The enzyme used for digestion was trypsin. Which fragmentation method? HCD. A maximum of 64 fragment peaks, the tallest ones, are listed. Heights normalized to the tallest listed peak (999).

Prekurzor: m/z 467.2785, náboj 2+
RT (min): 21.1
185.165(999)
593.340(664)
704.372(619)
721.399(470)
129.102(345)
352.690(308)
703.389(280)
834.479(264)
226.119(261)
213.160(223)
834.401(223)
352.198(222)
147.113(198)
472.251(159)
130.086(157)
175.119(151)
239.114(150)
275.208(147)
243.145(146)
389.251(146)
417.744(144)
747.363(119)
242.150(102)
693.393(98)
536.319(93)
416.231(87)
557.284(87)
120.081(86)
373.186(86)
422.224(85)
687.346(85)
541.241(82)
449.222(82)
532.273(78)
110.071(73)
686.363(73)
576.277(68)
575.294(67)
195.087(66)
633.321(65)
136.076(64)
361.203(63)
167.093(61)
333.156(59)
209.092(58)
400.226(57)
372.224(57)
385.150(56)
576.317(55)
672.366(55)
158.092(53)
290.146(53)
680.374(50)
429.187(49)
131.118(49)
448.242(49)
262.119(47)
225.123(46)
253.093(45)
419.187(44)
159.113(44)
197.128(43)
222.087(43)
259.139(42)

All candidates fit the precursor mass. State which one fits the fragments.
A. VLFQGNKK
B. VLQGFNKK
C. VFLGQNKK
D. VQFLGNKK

B

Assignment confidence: secure, 99%
Ions assigned: y1 147.11, y2 275.21, y3 389.25, y4 536.32, y5 593.34, y6 721.40, y6++ 361.20, y7 834.48, y7++ 417.74, b2 213.16, y1-H2O 129.10, y1-NH3 130.09, y3-NH3 372.22, y5-NH3 576.32, y6-NH3 704.37, y6-NH3++ 352.69, a2 185.17, LQ internal 242.15, NK internal 243.15, FN internal 262.12, QGF internal 333.16, immonium F 120.08